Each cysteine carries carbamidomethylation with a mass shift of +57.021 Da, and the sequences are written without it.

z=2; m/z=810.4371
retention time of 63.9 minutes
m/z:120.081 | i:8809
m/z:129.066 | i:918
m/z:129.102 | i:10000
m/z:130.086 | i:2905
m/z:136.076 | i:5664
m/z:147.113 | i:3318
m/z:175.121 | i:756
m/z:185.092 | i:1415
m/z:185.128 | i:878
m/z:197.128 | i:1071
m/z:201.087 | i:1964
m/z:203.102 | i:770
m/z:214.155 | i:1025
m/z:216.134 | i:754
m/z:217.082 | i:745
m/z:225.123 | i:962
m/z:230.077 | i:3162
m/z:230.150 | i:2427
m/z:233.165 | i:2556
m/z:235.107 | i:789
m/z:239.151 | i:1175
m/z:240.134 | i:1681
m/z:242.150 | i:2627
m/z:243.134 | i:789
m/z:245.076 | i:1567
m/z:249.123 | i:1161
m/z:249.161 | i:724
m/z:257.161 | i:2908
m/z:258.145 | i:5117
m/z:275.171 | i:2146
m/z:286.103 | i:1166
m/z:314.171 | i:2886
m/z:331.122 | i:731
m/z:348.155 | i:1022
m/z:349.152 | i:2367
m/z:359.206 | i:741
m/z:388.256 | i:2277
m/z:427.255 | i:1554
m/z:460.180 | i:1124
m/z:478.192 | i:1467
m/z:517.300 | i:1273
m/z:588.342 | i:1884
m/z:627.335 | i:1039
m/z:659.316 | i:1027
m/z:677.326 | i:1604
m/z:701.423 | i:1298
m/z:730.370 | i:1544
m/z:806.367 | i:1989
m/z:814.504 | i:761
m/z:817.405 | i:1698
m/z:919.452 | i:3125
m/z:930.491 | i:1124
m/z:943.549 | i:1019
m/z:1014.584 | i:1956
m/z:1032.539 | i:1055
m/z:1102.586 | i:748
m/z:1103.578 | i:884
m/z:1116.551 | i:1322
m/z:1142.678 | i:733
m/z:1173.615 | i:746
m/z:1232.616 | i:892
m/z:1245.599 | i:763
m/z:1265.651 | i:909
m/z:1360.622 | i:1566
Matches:
1. GGDFTKAEIIAELQK [almost certain]
Modifications: none; Chemical formula: C72H118N18O24; Monoisotopic mass: 1618.8566 Da; Precursor mass error: +1.9 ppm; Protein match: Outer membrane hemin-binding protein A (TDE_2056, Q73L10); Position in protein: 262-276; Taxon: Treponema denticola; Order not shown by the fragments: G1-D3, F4-T5
Fragment ions:
m/z:120.081 | i:8809 | ann:F immonium
m/z:129.066 | i:918 | ann:?
m/z:129.102 | i:10000 | ann:y1-H2O
m/z:130.086 | i:2905 | ann:y1-NH3
m/z:136.076 | i:5664 | ann:?
m/z:147.113 | i:3318 | ann:y1
m/z:175.121 | i:756 | ann:?
m/z:185.092 | i:1415 | ann:?
m/z:185.128 | i:878 | ann:internal IA
m/z:197.128 | i:1071 | ann:?
m/z:201.087 | i:1964 | ann:internal AE
m/z:203.102 | i:770 | ann:?
m/z:214.155 | i:1025 | ann:internal LQ-CO
m/z:216.134 | i:754 | ann:?
m/z:217.082 | i:745 | ann:?
m/z:225.123 | i:962 | ann:internal EI-H2O
m/z:230.077 | i:3162 | ann:b3
m/z:230.150 | i:2427 | ann:internal TK
m/z:233.165 | i:2556 | ann:?
m/z:235.107 | i:789 | ann:?
m/z:239.151 | i:1175 | ann:?
m/z:240.134 | i:1681 | ann:?
m/z:242.150 | i:2627 | ann:internal LQ
m/z:243.134 | i:789 | ann:internal EI
m/z:245.076 | i:1567 | ann:?
m/z:249.123 | i:1161 | ann:internal FT
m/z:249.161 | i:724 | ann:?
m/z:257.161 | i:2908 | ann:y2-H2O
m/z:258.145 | i:5117 | ann:y2-NH3
m/z:275.171 | i:2146 | ann:y2
m/z:286.103 | i:1166 | ann:?
m/z:314.171 | i:2886 | ann:internal AEI
m/z:331.122 | i:731 | ann:?
m/z:348.155 | i:1022 | ann:?
m/z:349.152 | i:2367 | ann:?
m/z:359.206 | i:741 | ann:?
m/z:388.256 | i:2277 | ann:y3
m/z:427.255 | i:1554 | ann:internal AEII
m/z:460.180 | i:1124 | ann:b5-H2O
m/z:478.192 | i:1467 | ann:b5
m/z:517.300 | i:1273 | ann:y4
m/z:588.342 | i:1884 | ann:?
m/z:627.335 | i:1039 | ann:?
m/z:659.316 | i:1027 | ann:b7-H2O
m/z:677.326 | i:1604 | ann:b7
m/z:701.423 | i:1298 | ann:y6
m/z:730.370 | i:1544 | ann:?
m/z:806.367 | i:1989 | ann:b8
m/z:814.504 | i:761 | ann:y7
m/z:817.405 | i:1698 | ann:?
m/z:919.452 | i:3125 | ann:b9
m/z:930.491 | i:1124 | ann:?
m/z:943.549 | i:1019 | ann:y8
m/z:1014.584 | i:1956 | ann:y9
m/z:1032.539 | i:1055 | ann:b10
m/z:1102.586 | i:748 | ann:?
m/z:1103.578 | i:884 | ann:b11
m/z:1116.551 | i:1322 | ann:?
m/z:1142.678 | i:733 | ann:y10
m/z:1173.615 | i:746 | ann:?
m/z:1232.616 | i:892 | ann:b12
m/z:1245.599 | i:763 | ann:?
m/z:1265.651 | i:909 | ann:?
m/z:1360.622 | i:1566 | ann:?
Probably mixed in: FIDEGELSPEEISR/2 at m/z 810.89, with y1 175.121, y6 730.370, y7 817.405, y8 930.491, y10 1116.551, y11 1245.599, y12 1360.622

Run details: The analysed material came from Treponema denticola ATCC 35405. The sample: strain: ATCC 35405. Digested with trypsin. Note that the instrument was Q Exactive.